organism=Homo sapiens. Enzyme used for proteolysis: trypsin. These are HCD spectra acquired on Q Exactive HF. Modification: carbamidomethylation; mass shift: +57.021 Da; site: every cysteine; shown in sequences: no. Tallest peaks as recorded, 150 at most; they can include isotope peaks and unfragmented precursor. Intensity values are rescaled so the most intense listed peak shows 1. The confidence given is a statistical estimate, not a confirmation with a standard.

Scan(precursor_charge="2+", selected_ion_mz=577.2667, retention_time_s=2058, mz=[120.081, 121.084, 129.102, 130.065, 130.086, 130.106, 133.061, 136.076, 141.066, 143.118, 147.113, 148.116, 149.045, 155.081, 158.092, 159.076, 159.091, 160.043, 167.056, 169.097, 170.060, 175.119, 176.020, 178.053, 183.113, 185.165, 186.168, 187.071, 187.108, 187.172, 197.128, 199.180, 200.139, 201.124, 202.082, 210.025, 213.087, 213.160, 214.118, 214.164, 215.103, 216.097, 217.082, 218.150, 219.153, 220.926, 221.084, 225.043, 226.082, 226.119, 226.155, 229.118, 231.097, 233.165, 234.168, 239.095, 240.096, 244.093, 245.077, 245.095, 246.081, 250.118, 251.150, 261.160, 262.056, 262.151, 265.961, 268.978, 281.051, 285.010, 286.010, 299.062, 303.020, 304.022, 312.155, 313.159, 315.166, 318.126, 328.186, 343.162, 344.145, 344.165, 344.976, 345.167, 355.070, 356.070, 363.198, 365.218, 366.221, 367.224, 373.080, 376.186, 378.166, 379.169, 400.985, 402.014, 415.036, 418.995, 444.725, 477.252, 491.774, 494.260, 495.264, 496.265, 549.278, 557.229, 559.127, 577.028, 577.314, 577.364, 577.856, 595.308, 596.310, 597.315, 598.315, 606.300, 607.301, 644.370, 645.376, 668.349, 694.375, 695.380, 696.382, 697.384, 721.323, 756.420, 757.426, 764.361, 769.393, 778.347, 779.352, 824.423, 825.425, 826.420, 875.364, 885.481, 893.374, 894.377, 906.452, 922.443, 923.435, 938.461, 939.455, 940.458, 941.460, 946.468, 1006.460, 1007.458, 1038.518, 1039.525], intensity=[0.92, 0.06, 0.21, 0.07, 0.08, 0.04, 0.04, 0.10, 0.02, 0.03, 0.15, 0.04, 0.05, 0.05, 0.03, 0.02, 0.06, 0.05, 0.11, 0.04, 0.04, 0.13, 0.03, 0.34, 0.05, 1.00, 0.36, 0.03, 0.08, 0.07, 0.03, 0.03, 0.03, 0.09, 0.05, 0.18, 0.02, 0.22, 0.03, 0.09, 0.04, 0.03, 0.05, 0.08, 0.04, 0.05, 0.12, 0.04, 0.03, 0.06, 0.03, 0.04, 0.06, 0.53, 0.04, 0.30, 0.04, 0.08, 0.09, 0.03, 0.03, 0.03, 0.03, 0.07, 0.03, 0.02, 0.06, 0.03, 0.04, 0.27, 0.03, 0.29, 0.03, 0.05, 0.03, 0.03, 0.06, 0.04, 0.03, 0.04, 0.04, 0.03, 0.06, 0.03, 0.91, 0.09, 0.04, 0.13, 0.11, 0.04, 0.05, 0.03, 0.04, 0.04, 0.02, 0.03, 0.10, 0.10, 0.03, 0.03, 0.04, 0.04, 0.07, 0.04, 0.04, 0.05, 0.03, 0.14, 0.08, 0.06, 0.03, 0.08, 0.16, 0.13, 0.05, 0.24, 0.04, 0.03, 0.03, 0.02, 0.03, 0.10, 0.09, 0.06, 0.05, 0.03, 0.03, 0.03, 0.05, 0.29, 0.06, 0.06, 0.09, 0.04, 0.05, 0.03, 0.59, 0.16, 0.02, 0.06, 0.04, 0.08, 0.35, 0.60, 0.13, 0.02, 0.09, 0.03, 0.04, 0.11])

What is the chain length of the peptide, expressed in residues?
The peptide is 10 residues long.

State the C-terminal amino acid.
R (arginine).

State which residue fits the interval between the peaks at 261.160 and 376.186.
The two peaks differ by 115.026; this matches aspartate (D), residue mass 115.027.

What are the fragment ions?
175.119,y1
262.151,y2
363.198,y3
549.278,y4
606.300,y5
721.323,y6
778.347,y7
893.374,y8
1006.460,y9
261.160,b2
376.186,b3
158.092,y1-NH3
875.364,y8-H2O
233.165,a2
120.081,imm F
159.091,imm W
121.084,imm F M+1
234.168,a2 M+1
607.301,y5 M+1
779.352,y7 M+1
894.377,y8 M+1
1007.458,y9 M+1

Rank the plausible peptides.
- FLDGDGWTSR [near certain, 99%]

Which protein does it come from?
Calreticulin (CALR, P27797), residues 27 to 36.

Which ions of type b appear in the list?
b2 and b3.

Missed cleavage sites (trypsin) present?
No missed cleavages.

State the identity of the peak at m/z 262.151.
mz=262.151; ion=y2; description=the last 2 residues (SR), charge 1+